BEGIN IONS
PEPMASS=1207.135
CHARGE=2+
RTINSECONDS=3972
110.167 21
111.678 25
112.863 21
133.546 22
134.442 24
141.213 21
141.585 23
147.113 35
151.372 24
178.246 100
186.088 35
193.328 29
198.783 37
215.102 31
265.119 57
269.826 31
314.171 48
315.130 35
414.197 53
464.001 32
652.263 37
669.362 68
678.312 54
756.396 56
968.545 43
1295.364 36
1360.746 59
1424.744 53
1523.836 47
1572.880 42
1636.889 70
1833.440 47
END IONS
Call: YTVENAVLVDAAAQVLSM(+15.99)VYLK
Match confidence: probable
Mods: oxidation on M18 | Chemical formula: C109H177N25O34S | Share of listed intensity explained: 44% | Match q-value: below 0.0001
Assignments:
- y(15), 1636.889
- y(5), 669.362
- y(13)-CH4SO, 1360.746
- b(2), 265.119
- y(6), 756.396
- b(6), 678.312
- y(13), 1424.744
- int(VENA), 414.197
- y(8), 968.545
- y(1), 147.113
- int(ENA), 315.130

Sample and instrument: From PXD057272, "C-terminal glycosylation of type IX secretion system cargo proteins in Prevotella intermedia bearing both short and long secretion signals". Sample from Prevotella intermedia ATCC 25611 = DSM 20706. Recorded for this sample: strain: ATCC 25611; medium: brain-heart infusion and tryptic soy broth with hemin, vitamin K and cysteine; time: 24 h growth. Enzyme: trypsin. Analysis was carried out on Orbitrap Fusion Lumos.